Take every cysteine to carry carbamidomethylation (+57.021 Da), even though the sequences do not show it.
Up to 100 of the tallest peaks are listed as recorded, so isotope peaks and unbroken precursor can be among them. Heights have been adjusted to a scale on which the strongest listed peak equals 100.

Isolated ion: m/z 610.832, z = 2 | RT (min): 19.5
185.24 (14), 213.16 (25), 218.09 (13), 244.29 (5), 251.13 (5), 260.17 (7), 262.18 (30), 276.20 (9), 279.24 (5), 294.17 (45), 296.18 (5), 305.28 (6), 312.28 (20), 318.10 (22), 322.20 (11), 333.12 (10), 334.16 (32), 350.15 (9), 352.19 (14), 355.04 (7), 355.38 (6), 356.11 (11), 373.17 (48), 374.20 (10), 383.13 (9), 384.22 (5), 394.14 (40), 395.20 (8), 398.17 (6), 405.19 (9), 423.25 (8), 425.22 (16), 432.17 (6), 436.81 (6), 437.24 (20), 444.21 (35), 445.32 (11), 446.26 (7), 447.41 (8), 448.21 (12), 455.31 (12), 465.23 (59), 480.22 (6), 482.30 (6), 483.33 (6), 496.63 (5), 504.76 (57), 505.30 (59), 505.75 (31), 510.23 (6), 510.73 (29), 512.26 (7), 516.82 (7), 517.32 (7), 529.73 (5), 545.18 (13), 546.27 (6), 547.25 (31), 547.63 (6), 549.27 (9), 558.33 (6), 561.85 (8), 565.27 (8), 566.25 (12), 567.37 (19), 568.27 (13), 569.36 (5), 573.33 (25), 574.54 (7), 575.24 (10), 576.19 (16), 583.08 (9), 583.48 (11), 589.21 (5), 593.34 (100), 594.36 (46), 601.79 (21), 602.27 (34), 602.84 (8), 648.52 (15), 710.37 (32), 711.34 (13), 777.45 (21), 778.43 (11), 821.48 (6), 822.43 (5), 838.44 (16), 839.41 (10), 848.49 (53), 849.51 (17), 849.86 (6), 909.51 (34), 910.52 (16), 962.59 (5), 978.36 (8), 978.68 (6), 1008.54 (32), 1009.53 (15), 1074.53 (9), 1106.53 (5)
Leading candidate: VIVAQHEAPEK 0.99
Mods: none
Elemental formula: C54H89N15O17
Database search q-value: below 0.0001
Protein: Band 7 domain-containing protein (AB1Y20_005314, A0AB34J5H4)
Location: 408-418
Order taken from the database: V1-I2
Interpreted peaks: 276.20 y2 | 373.17 y3 | 444.21 y4 | 573.33 y5 | 710.37 y6 | 838.44 y7 | 909.51 y8 | 455.31 y8++ | 1008.54 y9 | 504.76 y9++ | 213.16 b2 | 312.28 b3 | 648.52 b6 | 777.45 b7 | 848.49 b8 | 1074.53 b10 | 821.48 y7-NH3 | 294.17 b3-H2O | 185.24 a2 | 355.38 a4 | 602.27 parent-H2O++ | 374.20 y3 isotope | 445.32 y4 isotope | 711.34 y6 isotope | 778.43 b7 isotope | 839.41 y7 isotope | 849.51 b8 isotope | 910.52 y8 isotope | 1009.53 y9 isotope

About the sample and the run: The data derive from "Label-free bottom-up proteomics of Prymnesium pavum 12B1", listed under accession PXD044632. The biological source of the sample is Prymnesium parvum. enzyme=trypsin. Spectra from Orbitrap Fusion, fragmentation method CID. MS2 resolution: low (0.5 m/z tolerance).